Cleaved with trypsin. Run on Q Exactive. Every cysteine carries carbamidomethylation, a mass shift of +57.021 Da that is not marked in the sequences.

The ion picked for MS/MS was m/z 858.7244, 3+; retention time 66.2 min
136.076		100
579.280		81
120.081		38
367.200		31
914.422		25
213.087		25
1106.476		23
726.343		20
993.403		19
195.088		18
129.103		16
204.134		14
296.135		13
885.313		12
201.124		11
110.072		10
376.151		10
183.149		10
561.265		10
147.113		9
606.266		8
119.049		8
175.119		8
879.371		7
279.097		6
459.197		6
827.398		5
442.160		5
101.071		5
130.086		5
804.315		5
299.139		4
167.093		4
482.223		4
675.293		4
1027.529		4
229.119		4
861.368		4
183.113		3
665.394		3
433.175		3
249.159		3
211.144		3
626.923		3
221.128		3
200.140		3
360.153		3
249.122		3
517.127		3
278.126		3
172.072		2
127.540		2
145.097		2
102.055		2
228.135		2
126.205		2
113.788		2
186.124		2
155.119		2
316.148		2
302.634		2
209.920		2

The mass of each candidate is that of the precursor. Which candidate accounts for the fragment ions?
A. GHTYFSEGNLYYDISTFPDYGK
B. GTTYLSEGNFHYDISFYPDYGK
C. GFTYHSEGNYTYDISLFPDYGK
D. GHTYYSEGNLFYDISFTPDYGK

A, that is, GHTYFSEGNLYYDISTFPDYGK. Matches (b and y ions) = 15 for A, 5 for B, 9 for C and 11 for D.

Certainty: 0.99
Peaks accounted for: y1 (147.113); y2 (204.134); y3 (367.200); y4 (482.223); y5 (579.280); y6 (726.343); y7 (827.398); y8 (914.422); b2 (195.088); b3 (296.135); b4 (459.197); b5 (606.266); b8 (879.371); b9 (993.403); b10 (1106.476); y1-H2O (129.103); y1-NH3 (130.086); y2-H2O (186.124); y5-H2O (561.265); b3-H2O (278.126); b6-H2O (675.293); a2 (167.093); internal GN (172.072); internal IS-H2O (183.113); internal NL-CO (200.140); internal IS (201.124); internal PD (213.087); internal TF-CO (221.128); internal NL (228.135); internal DI (229.119); internal TF (249.122); internal YD (279.097); internal DIS (316.148); internal FPD (360.153); internal PDY (376.151); internal YYD (442.160); Imm-E (102.055); Imm-H (110.072); Imm-F (120.081); Imm-Y (136.076)